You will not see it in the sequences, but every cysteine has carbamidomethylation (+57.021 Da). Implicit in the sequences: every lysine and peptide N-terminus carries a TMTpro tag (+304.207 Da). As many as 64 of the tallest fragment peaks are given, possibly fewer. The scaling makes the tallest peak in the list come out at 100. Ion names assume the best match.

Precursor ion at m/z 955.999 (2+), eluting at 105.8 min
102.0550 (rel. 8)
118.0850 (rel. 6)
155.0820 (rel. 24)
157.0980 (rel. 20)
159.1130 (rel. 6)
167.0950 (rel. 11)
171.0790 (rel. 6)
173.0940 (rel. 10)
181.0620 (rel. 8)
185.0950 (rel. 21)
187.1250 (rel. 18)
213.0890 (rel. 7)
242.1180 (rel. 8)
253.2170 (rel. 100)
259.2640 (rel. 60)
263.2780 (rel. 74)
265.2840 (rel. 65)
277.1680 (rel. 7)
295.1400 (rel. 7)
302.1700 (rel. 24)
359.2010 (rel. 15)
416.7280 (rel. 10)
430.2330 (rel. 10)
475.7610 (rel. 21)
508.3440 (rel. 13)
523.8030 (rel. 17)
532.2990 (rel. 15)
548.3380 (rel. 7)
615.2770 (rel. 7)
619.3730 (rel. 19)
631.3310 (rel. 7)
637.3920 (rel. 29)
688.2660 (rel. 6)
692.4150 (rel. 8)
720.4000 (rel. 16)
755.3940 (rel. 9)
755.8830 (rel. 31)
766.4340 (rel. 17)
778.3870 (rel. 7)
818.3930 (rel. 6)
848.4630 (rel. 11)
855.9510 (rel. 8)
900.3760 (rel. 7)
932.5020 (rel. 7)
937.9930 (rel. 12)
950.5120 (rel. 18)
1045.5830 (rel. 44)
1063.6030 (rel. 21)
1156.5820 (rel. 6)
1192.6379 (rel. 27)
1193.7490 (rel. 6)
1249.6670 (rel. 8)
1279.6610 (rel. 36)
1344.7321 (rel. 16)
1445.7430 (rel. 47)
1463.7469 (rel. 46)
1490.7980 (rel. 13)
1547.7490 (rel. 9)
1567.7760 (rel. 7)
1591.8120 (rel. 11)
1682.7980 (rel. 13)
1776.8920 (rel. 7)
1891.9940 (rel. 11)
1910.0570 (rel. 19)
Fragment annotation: 118.0850: y1 | 302.1700: y3 | 430.2330: y5 | 548.3380: b3 | 619.3730: b4 | 950.5120: b7 | 1063.6030: b8 | 1192.6379: b9 | 1279.6610: b10 | 932.5020: b7-H2O | 1045.5830: b8-H2O | 1463.7469: b12-H2O | 1591.8120: b14-H2O | 102.0550: imm(E)
Best hit: TAAATETLESTTAGPSV, probability 99%
Monoisotopic mass: 1909.9805 Da | Intensity explained: 24% | Backbone bonds with an ion: 9 of 16 | Source protein: Lysine--tRNA ligase (KARS1, P37879) | Location: 581-597 | Neutral mass: 1909.983 Da

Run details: The sample was obtained from Cricetulus griseus. The sample: run type: fraction series; strain: CHO-K1 GS; material: cells; extract: tryptic peptides, high pH reversed-phase fraction; fraction: fraction 1. Proteins were proteolysed with trypsin. Recorded on timsTOF Pro.